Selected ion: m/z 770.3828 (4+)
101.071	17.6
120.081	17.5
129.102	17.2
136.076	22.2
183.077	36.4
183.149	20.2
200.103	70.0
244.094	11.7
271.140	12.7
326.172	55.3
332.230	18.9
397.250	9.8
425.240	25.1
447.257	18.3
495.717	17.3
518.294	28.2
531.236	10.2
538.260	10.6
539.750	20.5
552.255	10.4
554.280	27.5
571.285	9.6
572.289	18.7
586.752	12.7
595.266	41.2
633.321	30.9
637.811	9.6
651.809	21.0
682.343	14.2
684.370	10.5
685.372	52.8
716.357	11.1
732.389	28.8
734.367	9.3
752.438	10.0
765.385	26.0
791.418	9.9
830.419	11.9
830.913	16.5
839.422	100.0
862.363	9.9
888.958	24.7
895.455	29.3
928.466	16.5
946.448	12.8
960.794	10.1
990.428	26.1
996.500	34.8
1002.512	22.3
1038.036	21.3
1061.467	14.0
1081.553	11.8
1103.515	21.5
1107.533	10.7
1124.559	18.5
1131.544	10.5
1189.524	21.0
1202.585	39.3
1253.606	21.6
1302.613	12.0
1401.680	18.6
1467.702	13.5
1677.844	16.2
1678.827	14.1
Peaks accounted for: 332.23 y3 +GKK, 447.26 y4 +N(+0.98), 518.29 y5 +A, 633.32 y6 +D, 732.39 y7 +V, 895.46 y8 +Y, 996.50 y9 +T, 1124.56 y10 +Q, 1253.61 y11 +E, 1467.70 y13 +DV, 1677.84 y15 +PI, 839.42 y15++, 888.96 y16++ +V, 200.10 b2 +AQ, 271.14 b3 +A, 946.45 b8, 1061.47 b9 +D, 531.24 b9++, 1189.52 b10 +Q, 595.27 b10++, 1302.61 b11 +I, 651.81 b11++, 1401.68 b12 +V, 129.10 y1-H2O, 1107.53 y10-NH3, 830.42 y15-H2O++, 830.91 y15-NH3++, 183.08 b2-NH3, 586.75 b10-NH3++, 244.09 internal-QD, 326.17 internal-PID, 425.24 internal-VPID, 554.28 internal-PIDVE, 682.34 internal-PIDVEQ, 101.07 imm(Q), 120.08 imm(F), 136.08 imm(Y)
Peptide matches:
  AQAEDRFQDQIVPIDVEQTYVDAN(+0.98)GKK - 0.99
Mods: deamidation on N24
Theoretical neutral mass: 3077.4942 Da
Protein: Acetyl-CoA acetyltransferase (Celly_2544, F0RIL7)
Observed mass: 3077.502 Da
Order taken from the database: A1-Q2, E4-Q8, P13-I14, D15-V16, G25-K27

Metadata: Species listed for the study: Cellulophaga lytica and Pseudosulfitobacter pseudonitzschiae. Sample details: material: cells from agar colonies; medium: RMAR agar (1.2% agar). Cleavage enzyme: trypsin. Acquired on Orbitrap Exploris 480 with HCD.